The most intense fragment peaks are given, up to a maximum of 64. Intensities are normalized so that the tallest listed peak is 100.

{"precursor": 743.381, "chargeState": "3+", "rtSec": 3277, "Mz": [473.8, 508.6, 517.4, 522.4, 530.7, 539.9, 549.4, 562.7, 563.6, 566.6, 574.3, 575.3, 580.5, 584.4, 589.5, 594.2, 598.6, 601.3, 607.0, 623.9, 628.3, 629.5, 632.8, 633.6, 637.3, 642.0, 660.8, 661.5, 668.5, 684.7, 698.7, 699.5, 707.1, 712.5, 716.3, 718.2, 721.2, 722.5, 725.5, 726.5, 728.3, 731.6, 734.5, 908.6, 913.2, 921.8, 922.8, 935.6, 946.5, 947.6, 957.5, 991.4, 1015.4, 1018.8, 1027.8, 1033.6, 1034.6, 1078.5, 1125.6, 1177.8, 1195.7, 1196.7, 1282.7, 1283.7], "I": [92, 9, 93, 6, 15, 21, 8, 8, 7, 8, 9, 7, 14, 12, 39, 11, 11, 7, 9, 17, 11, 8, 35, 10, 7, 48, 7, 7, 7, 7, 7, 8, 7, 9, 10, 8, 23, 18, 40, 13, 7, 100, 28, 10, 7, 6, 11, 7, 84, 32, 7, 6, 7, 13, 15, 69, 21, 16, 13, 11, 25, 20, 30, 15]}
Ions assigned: 517.4 = y9^2+, 473.8 = y8^2+, 946.5 = y8, 1033.6 = y9, 642.0 = b13^2+, 589.5 = b12-H2O^2+, 947.6 = y8 13C, 1282.7 = b13, 1195.7 = b12, 1034.6 = y9 13C, 539.9 = b11-H2O^2+, 1196.7 = b12 13C, 1078.5 = b11-H2O, 1027.8 = b20^2+, 1283.7 = b13 13C, 598.6 = b12^2+, 908.6 = b9, 574.3 = y5, 660.8 = y12^2+, 935.6 = b18^2+, 637.3 = b6, 601.3 = y11-H2O^2+, 921.8 = y17^2+
Ranking:
* N[Deamidated]GTILHGTITSVSPQM[Oxidation]NTALR 90%
PTMs: deamidation on N1 and oxidation on M16; Elemental formula: C93H158N28O33S; Monoisotopic mass: 2227.1267 Da; Intensity explained: 55%; Cleavages seen: 8 of 20; Measured neutral mass: 2227.121 Da

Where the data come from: Proteolytic enzyme: trypsin. The fragmentation method was CID, and the measurements were made on LTQ Orbitrap Elite. Fragment m/z values are accurate only to about 0.5.